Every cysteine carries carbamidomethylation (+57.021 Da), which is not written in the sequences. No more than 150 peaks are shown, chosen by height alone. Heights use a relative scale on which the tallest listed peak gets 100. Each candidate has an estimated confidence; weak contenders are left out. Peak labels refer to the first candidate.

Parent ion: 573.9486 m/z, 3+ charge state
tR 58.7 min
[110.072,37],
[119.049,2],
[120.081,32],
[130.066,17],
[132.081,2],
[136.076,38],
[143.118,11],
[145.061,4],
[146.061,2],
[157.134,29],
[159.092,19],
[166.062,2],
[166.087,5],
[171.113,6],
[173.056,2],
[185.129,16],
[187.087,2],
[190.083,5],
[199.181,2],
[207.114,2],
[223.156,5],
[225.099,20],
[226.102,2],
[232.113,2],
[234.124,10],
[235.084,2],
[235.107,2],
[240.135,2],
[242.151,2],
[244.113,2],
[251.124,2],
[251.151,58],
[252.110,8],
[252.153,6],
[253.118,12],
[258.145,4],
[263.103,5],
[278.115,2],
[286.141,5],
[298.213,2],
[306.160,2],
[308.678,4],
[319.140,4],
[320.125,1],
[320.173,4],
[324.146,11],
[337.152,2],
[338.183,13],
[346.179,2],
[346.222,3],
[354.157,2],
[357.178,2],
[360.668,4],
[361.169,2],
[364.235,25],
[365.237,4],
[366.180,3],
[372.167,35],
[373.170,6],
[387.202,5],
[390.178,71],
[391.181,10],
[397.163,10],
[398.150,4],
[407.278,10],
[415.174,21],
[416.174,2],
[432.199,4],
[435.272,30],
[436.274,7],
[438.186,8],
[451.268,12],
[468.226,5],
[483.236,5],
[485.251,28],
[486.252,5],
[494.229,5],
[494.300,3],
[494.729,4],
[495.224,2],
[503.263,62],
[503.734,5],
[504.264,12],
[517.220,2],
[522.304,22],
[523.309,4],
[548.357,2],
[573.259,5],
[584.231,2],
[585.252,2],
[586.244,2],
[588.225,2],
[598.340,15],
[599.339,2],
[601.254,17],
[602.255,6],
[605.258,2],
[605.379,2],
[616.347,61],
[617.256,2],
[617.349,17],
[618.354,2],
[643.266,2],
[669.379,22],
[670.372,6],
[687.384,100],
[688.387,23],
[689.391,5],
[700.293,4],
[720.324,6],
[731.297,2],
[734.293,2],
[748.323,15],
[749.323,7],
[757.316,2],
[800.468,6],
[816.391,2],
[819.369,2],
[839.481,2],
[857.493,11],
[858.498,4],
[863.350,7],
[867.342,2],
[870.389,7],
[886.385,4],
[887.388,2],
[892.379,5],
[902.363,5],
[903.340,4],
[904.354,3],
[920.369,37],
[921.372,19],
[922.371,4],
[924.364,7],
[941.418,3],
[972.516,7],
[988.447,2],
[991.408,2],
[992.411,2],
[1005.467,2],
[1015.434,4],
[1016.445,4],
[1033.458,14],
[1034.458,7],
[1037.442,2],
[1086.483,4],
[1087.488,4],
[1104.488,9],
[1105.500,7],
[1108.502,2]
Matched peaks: y(1)+ (166.09), y(2)+ (253.12), y(3)+ (390.18), y(4)+ (503.26), y(5)+ (616.35), y(5)++ (308.68), y(6)+ (687.38), y(7)+ (800.47), y(8)+ (857.49), y(9)+ (972.52), b(2)+ (278.12), b(3)+ (415.17), b(4)+ (601.25), b(5)+ (748.32), b(6)+ (863.35), b(7)+ (920.37), b(8)+ (1033.46), b(9)+ (1104.49), y(2)-H2O+ (235.11), y(3)-H2O+ (372.17), y(4)-H2O+ (485.25), y(5)-H2O+ (598.34), y(6)-H2O+ (669.38), y(8)-H2O+ (839.48), b(3)-H2O+ (397.16), b(3)-NH3+ (398.15), b(4)-NH3+ (584.23), b(5)-NH3+ (731.30), b(7)-H2O+ (902.36), b(7)-NH3+ (903.34), b(8)-H2O+ (1015.43), b(9)-H2O+ (1086.48), a(4)+ (573.26), a(5)+ (720.32), a(7)+ (892.38), a(8)+ (1005.47), internal-GL-CO (143.12), internal-DG-CO (145.06), internal-LA-CO (157.13), internal-GL (171.11), internal-DG (173.06), internal-LA (185.13), internal-LH-CO (223.16), internal-HS (225.10), internal-GLA (242.15), internal-LH (251.15), internal-NH (252.11), internal-FD (263.10), internal-DGL (286.14), internal-LAL (298.21), internal-FDG (320.13), internal-LHS-H2O (320.17), internal-HW (324.15), internal-LHS (338.18), internal-DGLA (357.18), internal-LLH (364.24), internal-ALLH (435.27), internal-NHW (438.19), internal-LLHS (451.27), internal-HWFD (586.24), H immonium (110.07), F immonium (120.08), Y immonium (136.08), W immonium (159.09), internal-HS 13C (226.10), internal-LH 13C (252.15), internal-LLH 13C (365.24), y(3)-H2O+ 13C (373.17), y(3)+ 13C (391.18), b(3)+ 13C (416.17), internal-ALLH 13C (436.27), y(4)-H2O+ 13C (486.25), y(4)+ 13C (504.26), y(5)-H2O+ 13C (599.34), b(4)+ 13C (602.26), y(5)+ 13C (617.35), y(5)+ 13C2 (618.35), y(6)+ 13C (688.39), y(6)+ 13C2 (689.39), b(5)+ 13C (749.32), y(8)+ 13C (858.50), b(7)+ 13C (921.37), b(7)+ 13C2 (922.37), b(8)-H2O+ 13C (1016.45), b(8)+ 13C (1034.46), b(9)-H2O+ 13C (1087.49), b(9)+ 13C (1105.50)
Top hit: YNHWFDGLALLHSF [very high, 99%]
Molecular formula: C84H110N20O20; Theoretical neutral mass: 1718.8205 Da; Precursor mass error: +2.0 ppm; Backbone bonds with an ion: 12 of 13; From protein: Beta,beta-carotene 15,15'-dioxygenase (BCO1, Q9HAY6); Protein positions: 47-60; Measured neutral mass: 1718.824 Da

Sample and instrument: Species: Homo sapiens. Note that fragmentation was by HCD.